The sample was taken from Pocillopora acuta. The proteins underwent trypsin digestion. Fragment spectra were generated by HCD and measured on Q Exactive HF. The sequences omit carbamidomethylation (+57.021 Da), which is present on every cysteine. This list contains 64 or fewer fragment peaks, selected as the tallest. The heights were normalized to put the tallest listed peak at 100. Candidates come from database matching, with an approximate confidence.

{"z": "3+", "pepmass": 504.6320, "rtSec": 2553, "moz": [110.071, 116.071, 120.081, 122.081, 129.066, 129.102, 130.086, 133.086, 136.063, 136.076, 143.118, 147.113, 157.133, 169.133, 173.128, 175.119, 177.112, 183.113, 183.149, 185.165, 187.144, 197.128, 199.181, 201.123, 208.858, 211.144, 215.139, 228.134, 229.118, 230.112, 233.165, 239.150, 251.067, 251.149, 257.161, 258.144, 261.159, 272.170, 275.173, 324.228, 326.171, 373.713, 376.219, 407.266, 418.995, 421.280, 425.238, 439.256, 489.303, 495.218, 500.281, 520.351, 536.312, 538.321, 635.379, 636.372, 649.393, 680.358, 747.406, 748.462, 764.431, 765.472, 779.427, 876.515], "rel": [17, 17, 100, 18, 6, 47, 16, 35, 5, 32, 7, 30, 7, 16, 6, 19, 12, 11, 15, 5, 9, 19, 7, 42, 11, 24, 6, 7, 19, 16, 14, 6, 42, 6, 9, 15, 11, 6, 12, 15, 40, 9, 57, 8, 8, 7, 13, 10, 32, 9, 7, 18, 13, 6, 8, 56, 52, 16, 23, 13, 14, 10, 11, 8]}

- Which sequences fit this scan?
  IPIPVEVQFITQK (99%)

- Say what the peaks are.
  120.08 F immonium, 376.22 y3, 636.37 y5, 649.39 b6, 129.10 y1-H2O, 201.12 VE-CO internal, 326.17 PVE internal, 489.30 y4, 147.11 y1, 211.14 b2, 747.41 y6-NH3, 229.12 VE internal, 197.13 PV internal, 520.35 b5, 130.09 y1-NH3, 230.11 TQ internal, 169.13 PV-CO internal, 324.23 b3, 258.14 y2-NH3, 183.15 a2, 764.43 y6, 233.17 FI-CO internal, 536.31 PIPVE internal, 748.46 b7, 425.24 PVEV internal, 275.17 y2, 261.16 FI internal, 439.26 IPVE internal, 187.14 IT-CO internal, 373.71 y6-H2O++, 257.16 y2-H2O, 635.38 PIPVEV internal, 876.52 b8, 407.27 PIPV internal, 421.28 b4, 228.13 VQ internal, 215.14 IT internal

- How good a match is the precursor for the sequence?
  The theoretical m/z is 504.6326, which gives an error of -1.2 ppm.

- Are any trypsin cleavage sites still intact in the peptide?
  No site was missed.

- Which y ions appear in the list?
  y1, y2, y3, y4, y5 and y6.

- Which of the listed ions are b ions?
  b2, b3, b4, b5, b6, b7 and b8.